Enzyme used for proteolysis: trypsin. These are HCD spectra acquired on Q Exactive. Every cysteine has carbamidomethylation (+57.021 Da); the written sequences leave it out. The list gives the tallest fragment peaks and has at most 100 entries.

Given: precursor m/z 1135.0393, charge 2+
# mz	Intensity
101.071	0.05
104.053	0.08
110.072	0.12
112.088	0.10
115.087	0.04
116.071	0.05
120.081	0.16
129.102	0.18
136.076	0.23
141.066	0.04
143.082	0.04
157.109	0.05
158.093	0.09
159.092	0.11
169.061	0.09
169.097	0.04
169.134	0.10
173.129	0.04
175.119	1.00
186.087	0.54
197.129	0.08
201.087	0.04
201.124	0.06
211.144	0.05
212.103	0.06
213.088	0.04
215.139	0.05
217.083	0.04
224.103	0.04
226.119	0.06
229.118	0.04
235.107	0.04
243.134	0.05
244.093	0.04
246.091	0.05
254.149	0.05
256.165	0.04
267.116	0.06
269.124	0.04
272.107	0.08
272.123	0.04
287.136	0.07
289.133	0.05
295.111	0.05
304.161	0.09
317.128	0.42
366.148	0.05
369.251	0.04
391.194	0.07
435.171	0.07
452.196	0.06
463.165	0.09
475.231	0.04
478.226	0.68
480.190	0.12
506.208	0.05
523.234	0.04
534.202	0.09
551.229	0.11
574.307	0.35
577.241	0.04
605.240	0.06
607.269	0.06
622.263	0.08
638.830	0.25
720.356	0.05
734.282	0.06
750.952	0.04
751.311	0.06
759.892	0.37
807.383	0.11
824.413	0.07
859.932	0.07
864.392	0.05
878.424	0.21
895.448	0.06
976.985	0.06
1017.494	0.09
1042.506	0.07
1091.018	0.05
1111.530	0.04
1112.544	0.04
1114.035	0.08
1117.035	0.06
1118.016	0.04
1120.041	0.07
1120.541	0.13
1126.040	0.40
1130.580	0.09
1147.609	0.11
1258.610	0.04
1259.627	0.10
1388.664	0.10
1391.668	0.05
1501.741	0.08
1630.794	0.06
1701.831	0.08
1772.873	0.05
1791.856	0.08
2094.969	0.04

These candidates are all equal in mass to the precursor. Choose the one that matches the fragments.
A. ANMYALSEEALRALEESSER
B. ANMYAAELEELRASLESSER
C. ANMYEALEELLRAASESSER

B, peptide ANMYAAELEELRASLESSER. The b and y ion matches total 15 for A, 27 for B and 13 for C.

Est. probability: 0.99
Labelled peaks:
175.119: y1
304.161: y2
391.194: y3
478.226: y4
607.269: y5
720.356: y6
807.383: y7
878.424: y8
1147.609: y10
574.307: y10++
638.830: y11++
759.892: y13++
824.413: y14++
859.932: y15++
895.448: y16++
976.985: y17++
1042.506: y18++
186.087: b2
317.128: b3
480.190: b4
551.229: b5
622.263: b6
751.311: b7
864.392: b8
1391.668: b12
1791.856: b16
2094.969: b19
157.109: y1-H2O
287.136: y2-NH3
1017.494: y9-NH3
1130.580: y10-NH3
1259.627: y11-NH3
1388.664: y12-NH3
1501.741: y13-NH3
1630.794: y14-NH3
1701.831: y15-NH3
1772.873: y16-NH3
1091.018: y19-NH3++
169.061: b2-NH3
463.165: b4-NH3
534.202: b5-NH3
605.240: b6-NH3
734.282: b7-NH3
158.093: a2
289.133: a3
452.196: a4
523.234: a5
1126.040: p-H2O++
115.087: AA-CO internal
143.082: AA internal
173.129: SL-CO internal
201.087: AE internal
201.124: SL internal
215.139: EL-CO internal
217.083: ES internal
235.107: YA internal
243.134: EL internal
246.091: NM internal
267.116: MY-CO internal
272.123: AAE internal
295.111: MY internal
366.148: MYA internal
104.053: imm. M
112.088: imm. R-NH3
136.076: imm. Y